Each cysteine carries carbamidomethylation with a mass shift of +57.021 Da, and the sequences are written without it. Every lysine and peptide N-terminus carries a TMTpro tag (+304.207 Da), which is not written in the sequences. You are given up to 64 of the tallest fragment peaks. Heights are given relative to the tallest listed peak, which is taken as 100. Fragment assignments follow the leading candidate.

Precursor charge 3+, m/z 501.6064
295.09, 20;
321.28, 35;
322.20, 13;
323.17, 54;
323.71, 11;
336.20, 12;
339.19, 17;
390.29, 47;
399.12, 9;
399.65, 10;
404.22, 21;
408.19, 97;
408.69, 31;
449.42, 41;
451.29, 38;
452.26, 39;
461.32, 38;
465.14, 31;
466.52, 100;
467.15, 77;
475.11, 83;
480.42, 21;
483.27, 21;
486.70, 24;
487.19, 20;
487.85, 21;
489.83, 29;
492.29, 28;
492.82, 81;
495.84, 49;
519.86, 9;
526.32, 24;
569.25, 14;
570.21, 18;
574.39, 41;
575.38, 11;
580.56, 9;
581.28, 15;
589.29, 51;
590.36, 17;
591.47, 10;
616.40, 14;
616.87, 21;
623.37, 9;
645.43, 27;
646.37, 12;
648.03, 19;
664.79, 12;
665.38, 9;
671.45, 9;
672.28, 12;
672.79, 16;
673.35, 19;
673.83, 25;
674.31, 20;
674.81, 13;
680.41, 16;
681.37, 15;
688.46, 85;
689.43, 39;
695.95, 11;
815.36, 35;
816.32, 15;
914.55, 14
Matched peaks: 452.26 = y3; 589.29 = y4; 815.36 = y6; 408.19 = y6²⁺; 465.14 = y7²⁺; 404.22 = b1; 461.32 = b2; 574.39 = b3; 688.46 = b4; 914.55 = b6; 526.32 = b7²⁺; 664.79 = b9²⁺; 671.45 = b4-NH3; 495.84 = prec-H2O³⁺; 575.38 = b3 isotope; 590.36 = y4 isotope; 689.43 = b4 isotope; 816.32 = y6 isotope
Candidates:
1) VGLNPEHYNR | confident
Modifications: only the fixed ones
Calculated mass: 1501.7962 Da
Bonds covered: 7 of 9
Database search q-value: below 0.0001
Order taken from the database: P5-E6, Y8-N9

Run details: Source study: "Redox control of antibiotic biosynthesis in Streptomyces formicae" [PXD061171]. Source species: Streptomyces formicae. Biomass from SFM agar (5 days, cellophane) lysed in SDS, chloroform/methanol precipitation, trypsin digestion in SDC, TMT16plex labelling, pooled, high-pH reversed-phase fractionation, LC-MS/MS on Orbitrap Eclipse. Sample conditions: material: whole-cell biomass; medium: SFM agar; time: 5 days growth. The sample was digested using trypsin. Run on Orbitrap Eclipse, fragmented with CID. Fragment tolerance: 0.5 m/z.